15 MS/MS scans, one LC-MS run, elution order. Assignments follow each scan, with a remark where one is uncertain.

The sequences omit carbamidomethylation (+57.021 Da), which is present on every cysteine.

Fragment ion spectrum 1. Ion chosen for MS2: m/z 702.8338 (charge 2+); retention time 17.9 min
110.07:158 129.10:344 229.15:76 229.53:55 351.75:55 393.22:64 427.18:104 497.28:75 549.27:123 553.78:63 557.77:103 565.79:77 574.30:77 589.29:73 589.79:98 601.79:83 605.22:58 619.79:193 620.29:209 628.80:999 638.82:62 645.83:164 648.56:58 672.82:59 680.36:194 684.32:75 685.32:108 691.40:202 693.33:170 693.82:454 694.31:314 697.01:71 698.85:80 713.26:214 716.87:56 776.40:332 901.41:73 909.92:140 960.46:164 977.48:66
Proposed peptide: MASHGNDAARARF as its M+1 isotope [90%]
Molecular formula: C57H90N22O18S | Calculated monoisotopic mass: 1402.6524 Da | Bonds covered: 5 of 12 | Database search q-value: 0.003 | Measured neutral mass: 1403.653 Da (M+1 peak)
Annotation:
110.07 158 imm H
129.10 344 unknown
229.15 76 unknown
229.53 55 unknown
351.75 55 unknown
393.22 64 y3
427.18 104 b4
497.28 75 unknown
549.27 123 y10-NH3++
553.78 63 unknown
557.77 103 y10++
565.79 77 unknown
574.30 77 unknown
589.29 73 unknown
589.79 98 unknown
601.79 83 unknown
605.22 58 unknown
619.79 193 b12++
620.29 209 b12++ 13C
628.80 999 unknown
638.82 62 unknown
645.83 164 unknown
648.56 58 unknown
672.82 59 unknown
680.36 194 unknown
684.32 75 unknown
685.32 108 unknown
691.40 202 y6
693.33 170 p-H2O++
693.82 454 p-NH3++
694.31 314 unknown
697.01 71 unknown
698.85 80 unknown
713.26 214 b7
716.87 56 unknown
776.40 332 unknown
901.41 73 unknown
909.92 140 unknown
960.46 164 y9-NH3
977.48 66 y9

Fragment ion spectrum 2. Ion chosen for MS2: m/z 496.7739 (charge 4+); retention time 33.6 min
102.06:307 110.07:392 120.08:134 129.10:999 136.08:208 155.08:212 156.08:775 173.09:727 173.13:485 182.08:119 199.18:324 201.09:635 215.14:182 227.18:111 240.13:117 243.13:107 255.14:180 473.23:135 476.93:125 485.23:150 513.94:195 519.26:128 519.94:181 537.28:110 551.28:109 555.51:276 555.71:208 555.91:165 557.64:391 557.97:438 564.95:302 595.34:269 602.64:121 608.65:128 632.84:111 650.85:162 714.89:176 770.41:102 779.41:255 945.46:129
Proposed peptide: AEIIEKNLKSASSKTEVH [99%]
Molecular formula: C85H146N24O30 | Calculated monoisotopic mass: 1983.0637 Da | Bonds covered: 9 of 17 | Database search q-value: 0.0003 | Measured neutral mass: 1983.066 Da
Annotation:
102.06 307 imm E
110.07 392 imm H
120.08 134 unknown
129.10 999 unknown
136.08 208 unknown
155.08 212 unknown
156.08 775 y1
173.09 727 a2
173.13 485 unknown
182.08 119 unknown
199.18 324 internal II-CO
201.09 635 b2
215.14 182 internal EI-CO
227.18 111 internal II
240.13 117 unknown
243.13 107 internal EI
255.14 180 y2
473.23 135 y9++
476.93 125 y13+++
485.23 150 unknown
513.94 195 unknown
519.26 128 unknown
519.94 181 y14+++
537.28 110 y10++
551.28 109 unknown
555.51 276 unknown
555.71 208 unknown
555.91 165 unknown
557.64 391 y15+++
557.97 438 y15+++ 13C
564.95 302 unknown
595.34 269 y16+++
602.64 121 unknown
608.65 128 unknown
632.84 111 unknown
650.85 162 y12++
714.89 176 y13++
770.41 102 y14-H2O++
779.41 255 y14++
945.46 129 y9

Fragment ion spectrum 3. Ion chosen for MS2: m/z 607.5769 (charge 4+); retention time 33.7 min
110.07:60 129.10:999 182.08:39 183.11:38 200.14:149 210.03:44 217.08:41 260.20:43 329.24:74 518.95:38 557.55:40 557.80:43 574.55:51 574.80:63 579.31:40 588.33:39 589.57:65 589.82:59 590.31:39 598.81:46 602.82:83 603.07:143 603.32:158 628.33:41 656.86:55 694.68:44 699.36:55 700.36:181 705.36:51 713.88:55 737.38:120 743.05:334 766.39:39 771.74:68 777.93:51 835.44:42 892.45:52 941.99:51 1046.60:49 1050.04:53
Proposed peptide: AKKSEVNDKNHEMEEIRKKL as its M+1 isotope [99%]
Molecular formula: C102H176N32O34S | Calculated monoisotopic mass: 2425.2747 Da | Bonds covered: 13 of 19 | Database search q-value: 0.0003 | Measured neutral mass: 2426.278 Da (M+1 peak)
Annotation:
110.07 60 imm H
129.10 999 unknown
182.08 39 unknown
183.11 38 b2-NH3
200.14 149 b2
210.03 44 unknown
217.08 41 internal SE
260.20 43 y2
329.24 74 y5++
518.95 38 y12+++
557.55 40 unknown
557.80 43 b10++
574.55 51 unknown
574.80 63 unknown
579.31 40 unknown
588.33 39 y9++
589.57 65 y19++++
589.82 59 y19++++ 13C
590.31 39 unknown
598.81 46 unknown
602.82 83 p-H2O++++
603.07 143 p-NH3++++
603.32 158 p-NH3++++ 13C
628.33 41 y15+++
656.86 55 y10++
694.68 44 unknown
699.36 55 unknown
700.36 181 y17+++
705.36 51 y11-NH3++
713.88 55 y11++
737.38 120 unknown
743.05 334 y18+++
766.39 39 unknown
771.74 68 unknown
777.93 51 y12++
835.44 42 y13++
892.45 52 y14++
941.99 51 y15++
1046.60 49 y8
1050.04 53 y17++

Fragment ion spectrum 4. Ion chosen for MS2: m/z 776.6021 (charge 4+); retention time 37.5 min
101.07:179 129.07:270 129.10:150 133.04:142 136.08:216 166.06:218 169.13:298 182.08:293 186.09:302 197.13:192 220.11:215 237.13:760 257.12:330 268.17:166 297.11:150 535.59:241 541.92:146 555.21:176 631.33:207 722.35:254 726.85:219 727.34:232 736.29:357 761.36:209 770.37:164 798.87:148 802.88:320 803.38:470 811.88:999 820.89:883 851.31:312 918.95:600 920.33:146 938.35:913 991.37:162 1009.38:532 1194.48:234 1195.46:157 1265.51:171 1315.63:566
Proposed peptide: AACKSLPSSPSHSAASTPVAGQASN(+0.98)GGHTSDY as its M+2 isotope [90%]
Molecular formula: C127H197N39O50S | Calculated monoisotopic mass: 3100.3792 Da | Bonds covered: 12 of 31 | Measured neutral mass: 3102.379 Da (M+2 peak)
Annotation:
101.07 179 imm Q
129.07 270 internal AG
129.10 150 unknown
133.04 142 imm C(cam)
136.08 216 imm Y
166.06 218 unknown
169.13 298 internal PV-CO
182.08 293 y1
186.09 302 internal GQ
197.13 192 internal PV
220.11 215 unknown
237.13 760 unknown
257.12 330 internal AGQ
268.17 166 internal PVA
297.11 150 y2
535.59 241 unknown
541.92 146 unknown
555.21 176 unknown
631.33 207 b6
722.35 254 unknown
726.85 219 b15++
727.34 232 b15++ 13C
736.29 357 y7
761.36 209 b16-H2O++
770.37 164 b16++
798.87 148 unknown
802.88 320 unknown
803.38 470 unknown
811.88 999 b17-H2O++
820.89 883 b17++
851.31 312 y8
918.95 600 b19++
920.33 146 y9-H2O
938.35 913 y9
991.37 162 y10-H2O
1009.38 532 y10
1194.48 234 y12
1195.46 157 unknown
1265.51 171 y13
1315.63 566 unknown

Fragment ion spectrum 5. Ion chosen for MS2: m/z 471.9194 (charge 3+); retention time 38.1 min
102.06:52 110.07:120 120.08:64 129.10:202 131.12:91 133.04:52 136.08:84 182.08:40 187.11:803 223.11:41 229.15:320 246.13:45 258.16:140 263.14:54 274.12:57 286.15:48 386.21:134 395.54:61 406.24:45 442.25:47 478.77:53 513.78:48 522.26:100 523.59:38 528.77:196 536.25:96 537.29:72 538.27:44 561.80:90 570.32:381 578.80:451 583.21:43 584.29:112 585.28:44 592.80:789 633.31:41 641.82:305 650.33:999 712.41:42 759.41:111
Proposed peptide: ICLRNERNQPL as its M+1 isotope [99%]
Molecular formula: C58H101N21O18S | Calculated monoisotopic mass: 1411.7354 Da | Bonds covered: 5 of 10 | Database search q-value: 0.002 | Measured neutral mass: 1412.736 Da (M+1 peak)
Annotation:
102.06 52 imm E
110.07 120 unknown
120.08 64 unknown
129.10 202 unknown
131.12 91 unknown
133.04 52 imm C(cam)
136.08 84 unknown
182.08 40 unknown
187.11 803 unknown
223.11 41 unknown
229.15 320 y2
246.13 45 a2
258.16 140 unknown
263.14 54 unknown
274.12 57 b2
286.15 48 unknown
386.21 134 unknown
395.54 61 unknown
406.24 45 unknown
442.25 47 unknown
478.77 53 unknown
513.78 48 y8++
522.26 100 unknown
523.59 38 unknown
528.77 196 b8++
536.25 96 unknown
537.29 72 unknown
538.27 44 unknown
561.80 90 y9-NH3++
570.32 381 y9++
578.80 451 unknown
583.21 43 unknown
584.29 112 b9-NH3++
585.28 44 unknown
592.80 789 b9++
633.31 41 unknown
641.82 305 y10-NH3++
650.33 999 y10++
712.41 42 unknown
759.41 111 unknown

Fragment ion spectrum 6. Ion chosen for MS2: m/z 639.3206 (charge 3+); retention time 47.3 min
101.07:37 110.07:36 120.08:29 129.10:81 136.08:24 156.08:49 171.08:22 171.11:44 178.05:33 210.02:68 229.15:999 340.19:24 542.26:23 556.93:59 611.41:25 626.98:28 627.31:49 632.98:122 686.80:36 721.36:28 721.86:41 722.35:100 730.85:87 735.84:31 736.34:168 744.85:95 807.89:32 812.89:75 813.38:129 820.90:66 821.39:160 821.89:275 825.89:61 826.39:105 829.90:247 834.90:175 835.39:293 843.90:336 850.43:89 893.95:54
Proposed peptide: QSGGGQERGMRSGTVPTPL as its M+1 isotope [60%] / anything else [40%]
Measured neutral mass: 1914.940 Da (M+1 peak)
Annotation:
101.07 37 a1
110.07 36 unknown
120.08 29 unknown
129.10 81 unknown
136.08 24 unknown
156.08 49 unknown
171.08 22 unknown
171.11 44 unknown
178.05 33 unknown
210.02 68 unknown
229.15 999 y2
340.19 24 unknown
542.26 23 unknown
556.93 59 unknown
611.41 25 unknown
626.98 28 unknown
627.31 49 unknown
632.98 122 p-H2O+++
686.80 36 b14-NH3++
721.36 28 unknown
721.86 41 unknown
722.35 100 unknown
730.85 87 unknown
735.84 31 b15-H2O++
736.34 168 b15-NH3++
744.85 95 b15++
807.89 32 unknown
812.89 75 unknown
813.38 129 unknown
820.90 66 unknown
821.39 160 unknown
821.89 275 unknown
825.89 61 unknown
826.39 105 unknown
829.90 247 unknown
834.90 175 b17-H2O++
835.39 293 b17-NH3++
843.90 336 b17++
850.43 89 y17++
893.95 54 y18++

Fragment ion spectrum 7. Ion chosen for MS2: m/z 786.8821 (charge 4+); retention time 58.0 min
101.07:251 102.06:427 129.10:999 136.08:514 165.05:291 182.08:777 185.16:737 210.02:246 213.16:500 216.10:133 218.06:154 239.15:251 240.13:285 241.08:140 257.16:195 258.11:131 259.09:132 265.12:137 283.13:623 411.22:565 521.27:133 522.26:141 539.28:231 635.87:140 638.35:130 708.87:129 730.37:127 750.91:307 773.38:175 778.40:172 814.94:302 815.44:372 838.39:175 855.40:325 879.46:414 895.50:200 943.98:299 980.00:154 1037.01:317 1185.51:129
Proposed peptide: IVPRSAKNVAAYTEQEEADSQGCVQKTY as its M+2 isotope [95%]
Molecular formula: C133H212N38O48S | Calculated monoisotopic mass: 3141.5037 Da | Bonds covered: 14 of 27 | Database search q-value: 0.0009 | Measured neutral mass: 3143.499 Da (M+2 peak)
Annotation:
101.07 251 imm Q
102.06 427 imm E
129.10 999 unknown
136.08 514 imm Y
165.05 291 unknown
182.08 777 y1
185.16 737 a2
210.02 246 unknown
213.16 500 b2
216.10 133 internal SQ
218.06 154 internal GC
239.15 251 unknown
240.13 285 unknown
241.08 140 internal EE-H2O
257.16 195 internal QK
258.11 131 internal EQ
259.09 132 internal EE
265.12 137 y2-H2O
283.13 623 y2
411.22 565 y3
521.27 133 y4-H2O
522.26 141 y4-NH3
539.28 231 y4
635.87 140 b12++
638.35 130 y5
708.87 129 unknown
730.37 127 unknown
750.91 307 b14++
773.38 175 unknown
778.40 172 unknown
814.94 302 b15++
815.44 372 b15++ 13C
838.39 175 unknown
855.40 325 y7
879.46 414 b16++
895.50 200 unknown
943.98 299 b17++
980.00 154 unknown
1037.01 317 b19++
1185.51 129 y10

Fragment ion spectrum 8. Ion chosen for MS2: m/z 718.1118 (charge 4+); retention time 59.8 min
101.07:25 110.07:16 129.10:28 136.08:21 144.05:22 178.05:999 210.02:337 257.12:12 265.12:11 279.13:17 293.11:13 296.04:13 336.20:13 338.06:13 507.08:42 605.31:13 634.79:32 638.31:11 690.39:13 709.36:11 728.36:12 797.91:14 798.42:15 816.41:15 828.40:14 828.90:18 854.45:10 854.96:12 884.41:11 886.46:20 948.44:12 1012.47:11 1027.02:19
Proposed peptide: YEQPPLVQQQGAGSEHIDHHIQGQGL as its M+3 isotope [55%] / anything else [45%]
Measured neutral mass: 2868.418 Da (M+3 peak)
Annotation:
101.07 25 imm Q
110.07 16 imm H
129.10 28 unknown
136.08 21 imm Y
144.05 22 unknown
178.05 999 unknown
210.02 337 unknown
257.12 12 unknown
265.12 11 a2
279.13 17 unknown
293.11 13 b2
296.04 13 unknown
336.20 13 unknown
338.06 13 unknown
507.08 42 unknown
605.31 13 unknown
634.79 32 unknown
638.31 11 unknown
690.39 13 unknown
709.36 11 unknown
728.36 12 b6
797.91 14 unknown
798.42 15 unknown
816.41 15 unknown
828.40 14 y16++
828.90 18 y16++ 13C
854.45 10 unknown
854.96 12 unknown
884.41 11 unknown
886.46 20 unknown
948.44 12 unknown
1012.47 11 unknown
1027.02 19 unknown

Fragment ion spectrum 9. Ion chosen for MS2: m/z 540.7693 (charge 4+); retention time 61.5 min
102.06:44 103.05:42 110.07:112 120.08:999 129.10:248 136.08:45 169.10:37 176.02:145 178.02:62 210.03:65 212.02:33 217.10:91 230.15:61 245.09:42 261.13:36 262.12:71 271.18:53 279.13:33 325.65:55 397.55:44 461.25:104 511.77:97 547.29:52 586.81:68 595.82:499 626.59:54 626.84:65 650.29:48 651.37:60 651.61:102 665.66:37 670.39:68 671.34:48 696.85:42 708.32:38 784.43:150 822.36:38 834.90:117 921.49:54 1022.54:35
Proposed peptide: FNTKFESDPATHNEPGVRL as its M+1 isotope [99%]
Molecular formula: C95H143N27O31 | Calculated monoisotopic mass: 2158.0443 Da | Bonds covered: 10 of 18 | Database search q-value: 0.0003 | Measured neutral mass: 2159.048 Da (M+1 peak)
Annotation:
102.06 44 imm E
103.05 42 unknown
110.07 112 imm H
120.08 999 imm F
129.10 248 unknown
136.08 45 unknown
169.10 37 internal PA
176.02 145 unknown
178.02 62 unknown
210.03 65 unknown
212.02 33 unknown
217.10 91 unknown
230.15 61 internal TK
245.09 42 b2-NH3
261.13 36 unknown
262.12 71 b2
271.18 53 y5++
279.13 33 unknown
325.65 55 unknown
397.55 44 y11+++
461.25 104 y8++
511.77 97 y9++
547.29 52 y10++
586.81 68 y11-H2O++
595.82 499 y11++
626.59 54 unknown
626.84 65 unknown
650.29 48 internal PATHNE
651.37 60 unknown
651.61 102 unknown
665.66 37 unknown
670.39 68 y6
671.34 48 unknown
696.85 42 y13++
708.32 38 unknown
784.43 150 y7
822.36 38 unknown
834.90 117 y15++
921.49 54 y8
1022.54 35 y9

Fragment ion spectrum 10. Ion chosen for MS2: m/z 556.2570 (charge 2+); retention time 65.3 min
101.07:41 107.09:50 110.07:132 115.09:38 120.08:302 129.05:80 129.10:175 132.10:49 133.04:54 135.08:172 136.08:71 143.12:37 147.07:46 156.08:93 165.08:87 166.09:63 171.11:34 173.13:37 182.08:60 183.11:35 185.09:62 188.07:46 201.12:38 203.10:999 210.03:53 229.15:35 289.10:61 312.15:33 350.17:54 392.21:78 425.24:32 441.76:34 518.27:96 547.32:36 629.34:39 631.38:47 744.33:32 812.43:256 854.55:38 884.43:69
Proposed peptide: TTCQSIAFPS [45%] / anything else [55%]
Measured neutral mass: 1110.499 Da
Annotation:
101.07 41 imm Q
107.09 50 unknown
110.07 132 unknown
115.09 38 unknown
120.08 302 imm F
129.05 80 unknown
129.10 175 unknown
132.10 49 unknown
133.04 54 imm C(cam)
135.08 172 unknown
136.08 71 unknown
143.12 37 unknown
147.07 46 unknown
156.08 93 unknown
165.08 87 unknown
166.09 63 unknown
171.11 34 unknown
173.13 37 unknown
182.08 60 unknown
183.11 35 unknown
185.09 62 b2-H2O
188.07 46 unknown
201.12 38 unknown
203.10 999 b2
210.03 53 unknown
229.15 35 unknown
289.10 61 unknown
312.15 33 unknown
350.17 54 y3
392.21 78 unknown
425.24 32 unknown
441.76 34 unknown
518.27 96 unknown
547.32 36 unknown
629.34 39 unknown
631.38 47 unknown
744.33 32 b7-H2O
812.43 256 unknown
854.55 38 unknown
884.43 69 unknown

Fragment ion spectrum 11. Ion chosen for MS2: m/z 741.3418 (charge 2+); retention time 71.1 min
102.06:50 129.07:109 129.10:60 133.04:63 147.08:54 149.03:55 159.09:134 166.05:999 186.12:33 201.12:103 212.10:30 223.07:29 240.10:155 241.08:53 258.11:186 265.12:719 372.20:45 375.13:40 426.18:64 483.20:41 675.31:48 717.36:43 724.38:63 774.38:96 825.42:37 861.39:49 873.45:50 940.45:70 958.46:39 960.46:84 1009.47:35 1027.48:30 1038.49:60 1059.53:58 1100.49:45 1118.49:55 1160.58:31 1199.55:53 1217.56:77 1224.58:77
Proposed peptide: EQWGKLTDCVVM(+15.99) [99%]
Molecular formula: C63H100N16O21S2 | Calculated monoisotopic mass: 1480.6690 Da | Bonds covered: 6 of 11 | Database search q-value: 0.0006 | Measured neutral mass: 1480.669 Da
Annotation:
102.06 50 a1
129.07 109 unknown
129.10 60 unknown
133.04 63 imm C(cam)
147.08 54 unknown
149.03 55 unknown
159.09 134 imm W
166.05 999 y1
186.12 33 internal GK
201.12 103 y2-CH4SO
212.10 30 unknown
223.07 29 unknown
240.10 155 b2-H2O
241.08 53 b2-NH3
258.11 186 b2
265.12 719 y2
372.20 45 internal WGK
375.13 40 internal DCV
426.18 64 b3-H2O
483.20 41 b4-H2O
675.31 48 unknown
717.36 43 unknown
724.38 63 b6-H2O
774.38 96 unknown
825.42 37 b7-H2O
861.39 49 unknown
873.45 50 unknown
940.45 70 b8-H2O
958.46 39 b8
960.46 84 unknown
1009.47 35 unknown
1027.48 30 unknown
1038.49 60 y9
1059.53 58 unknown
1100.49 45 b9-H2O
1118.49 55 b9
1160.58 31 y10-CH4SO
1199.55 53 b10-H2O
1217.56 77 b10
1224.58 77 y10

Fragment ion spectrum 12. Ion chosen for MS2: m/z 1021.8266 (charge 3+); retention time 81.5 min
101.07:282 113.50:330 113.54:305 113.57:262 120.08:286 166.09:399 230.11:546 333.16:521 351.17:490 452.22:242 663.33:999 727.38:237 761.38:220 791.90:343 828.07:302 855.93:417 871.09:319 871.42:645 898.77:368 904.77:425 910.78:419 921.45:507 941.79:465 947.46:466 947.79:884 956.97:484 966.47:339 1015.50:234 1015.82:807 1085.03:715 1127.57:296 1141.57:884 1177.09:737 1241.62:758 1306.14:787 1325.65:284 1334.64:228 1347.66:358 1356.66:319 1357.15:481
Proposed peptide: AQEQARRLQEDKEQMAQQLAEETQGF as its M+1 isotope [99%]
Molecular formula: C126H204N40O47S | Calculated monoisotopic mass: 3061.4523 Da | Bonds covered: 13 of 25 | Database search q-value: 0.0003 | Measured neutral mass: 3062.458 Da (M+1 peak)
Annotation:
101.07 282 imm Q
113.50 330 unknown
113.54 305 unknown
113.57 262 unknown
120.08 286 imm F
166.09 399 y1
230.11 546 internal TQ
333.16 521 y3-H2O
351.17 490 y3
452.22 242 y4
663.33 999 b11++
727.38 237 b12++
761.38 220 unknown
791.90 343 b13++
828.07 302 unknown
855.93 417 b14++
871.09 319 unknown
871.42 645 unknown
898.77 368 unknown
904.77 425 unknown
910.78 419 unknown
921.45 507 b15++
941.79 465 unknown
947.46 466 unknown
947.79 884 unknown
956.97 484 b16++
966.47 339 unknown
1015.50 234 p-H2O+++
1015.82 807 p-NH3+++
1085.03 715 b18++
1127.57 296 unknown
1141.57 884 b19++
1177.09 737 b20++
1241.62 758 b21++
1306.14 787 b22++
1325.65 284 b11
1334.64 228 unknown
1347.66 358 b23-H2O++
1356.66 319 b23++
1357.15 481 unknown

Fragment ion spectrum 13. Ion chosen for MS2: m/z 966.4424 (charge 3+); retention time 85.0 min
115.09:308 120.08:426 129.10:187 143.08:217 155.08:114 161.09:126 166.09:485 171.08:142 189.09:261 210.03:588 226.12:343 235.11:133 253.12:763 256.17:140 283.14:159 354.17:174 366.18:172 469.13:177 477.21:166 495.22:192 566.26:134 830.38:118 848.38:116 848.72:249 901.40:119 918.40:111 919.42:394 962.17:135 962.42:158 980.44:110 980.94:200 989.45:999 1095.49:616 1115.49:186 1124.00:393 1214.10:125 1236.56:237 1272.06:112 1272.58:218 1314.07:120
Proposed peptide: AALTDEESRKNWEEFGNPDGPQATSF as its M+1 isotope [90%]
Molecular formula: C125H182N34O46 | Calculated monoisotopic mass: 2895.2947 Da | Bonds covered: 10 of 25 | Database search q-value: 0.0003 | Measured neutral mass: 2896.305 Da (M+1 peak)
Annotation:
115.09 308 a2
120.08 426 imm F
129.10 187 unknown
143.08 217 b2
155.08 114 internal GP
161.09 126 internal TS-CO
166.09 485 y1
171.08 142 internal TS-H2O
189.09 261 internal TS
210.03 588 unknown
226.12 343 internal PQ
235.11 133 y2-H2O
253.12 763 y2
256.17 140 b3
283.14 159 internal GPQ
354.17 174 y3
366.18 172 unknown
469.13 177 unknown
477.21 166 unknown
495.22 192 internal PDGPQ
566.26 134 internal PDGPQA
830.38 118 b14++
848.38 116 unknown
848.72 249 unknown
901.40 119 y9-H2O
918.40 111 unknown
919.42 394 y9
962.17 135 unknown
962.42 158 unknown
980.44 110 b17-H2O++
980.94 200 b17-NH3++
989.45 999 b17++
1095.49 616 b19++
1115.49 186 b20-NH3++
1124.00 393 b20++
1214.10 125 unknown
1236.56 237 b22++
1272.06 112 b23++
1272.58 218 unknown
1314.07 120 unknown

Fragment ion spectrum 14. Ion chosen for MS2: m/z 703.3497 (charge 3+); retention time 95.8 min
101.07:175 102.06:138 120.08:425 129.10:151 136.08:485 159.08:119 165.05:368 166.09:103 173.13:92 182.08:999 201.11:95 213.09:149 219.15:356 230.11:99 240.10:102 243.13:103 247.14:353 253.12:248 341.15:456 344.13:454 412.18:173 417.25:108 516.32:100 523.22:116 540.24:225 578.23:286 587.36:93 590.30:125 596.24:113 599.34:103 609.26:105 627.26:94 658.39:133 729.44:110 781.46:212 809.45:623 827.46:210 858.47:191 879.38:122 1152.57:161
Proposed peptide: VFIGVAAAELEQPDQAQSAY as its M+1 isotope [99%]
Molecular formula: C94H143N23O32 | Calculated monoisotopic mass: 2106.0269 Da | Bonds covered: 10 of 19 | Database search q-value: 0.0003 | Measured neutral mass: 2107.027 Da (M+1 peak)
Annotation:
101.07 175 imm Q
102.06 138 imm E
120.08 425 imm F
129.10 151 unknown
136.08 485 imm Y
159.08 119 internal SA
165.05 368 unknown
166.09 103 unknown
173.13 92 unknown
182.08 999 y1
201.11 95 unknown
213.09 149 internal PD
219.15 356 a2
230.11 99 unknown
240.10 102 unknown
243.13 103 internal EL
247.14 353 b2
253.12 248 y2
341.15 456 internal QPD
344.13 454 unknown
412.18 173 internal PDQA
417.25 108 b4
516.32 100 b5
523.22 116 unknown
540.24 225 internal PDQAQ
578.23 286 unknown
587.36 93 b6
590.30 125 unknown
596.24 113 unknown
599.34 103 unknown
609.26 105 unknown
627.26 94 unknown
658.39 133 b7
729.44 110 b8
781.46 212 unknown
809.45 623 unknown
827.46 210 unknown
858.47 191 b9
879.38 122 y8
1152.57 161 unknown

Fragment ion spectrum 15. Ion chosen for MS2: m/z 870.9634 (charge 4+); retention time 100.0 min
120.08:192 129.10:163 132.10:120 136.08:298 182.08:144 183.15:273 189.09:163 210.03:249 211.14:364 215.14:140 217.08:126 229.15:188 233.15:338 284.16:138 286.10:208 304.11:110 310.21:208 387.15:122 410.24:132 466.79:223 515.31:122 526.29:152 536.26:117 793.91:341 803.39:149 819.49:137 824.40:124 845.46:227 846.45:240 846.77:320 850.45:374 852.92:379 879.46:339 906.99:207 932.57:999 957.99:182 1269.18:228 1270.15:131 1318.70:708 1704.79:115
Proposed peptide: KLIQHAQIPPEDSEIITNMAHLGVPIVTDSTL [90%]
Molecular formula: C154H254N40O49S | Calculated monoisotopic mass: 3479.8334 Da | Bonds covered: 11 of 31 | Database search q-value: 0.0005 | Measured neutral mass: 3479.824 Da
Annotation:
120.08 192 unknown
129.10 163 unknown
132.10 120 y1
136.08 298 unknown
182.08 144 unknown
183.15 273 internal IP-CO
189.09 163 internal ST
210.03 249 unknown
211.14 364 internal IP
215.14 140 y2-H2O
217.08 126 internal SE
229.15 188 unknown
233.15 338 y2
284.16 138 unknown
286.10 208 internal TDS-H2O
304.11 110 internal TDS
310.21 208 internal VPI
387.15 122 unknown
410.24 132 b7++
466.79 223 b8++
515.31 122 b9++
526.29 152 internal PIVTD
536.26 117 y5
793.91 341 b14++
803.39 149 unknown
819.49 137 b7
824.40 124 unknown
845.46 227 y8
846.45 240 b23+++
846.77 320 unknown
850.45 374 b15++
852.92 379 unknown
879.46 339 b24+++
906.99 207 b16++
932.57 999 b8
957.99 182 unknown
1269.18 228 b23++
1270.15 131 unknown
1318.70 708 b24++
1704.79 115 unknown

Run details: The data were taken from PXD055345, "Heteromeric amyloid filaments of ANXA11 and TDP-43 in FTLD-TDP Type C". Organism: Homo sapiens. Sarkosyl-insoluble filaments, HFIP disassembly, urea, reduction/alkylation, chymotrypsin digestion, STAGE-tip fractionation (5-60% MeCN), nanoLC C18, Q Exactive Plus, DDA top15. Conditions of this sample: material: prefrontal cortex, sarkosyl-insoluble filament extract; clinical group: FTLD-TDP type C; extract: sarkosyl-insoluble, chymotrypsin digest; fraction: 3. Proteolysis: chymotrypsin. Instrument = Q Exactive Plus; fragmentation = HCD.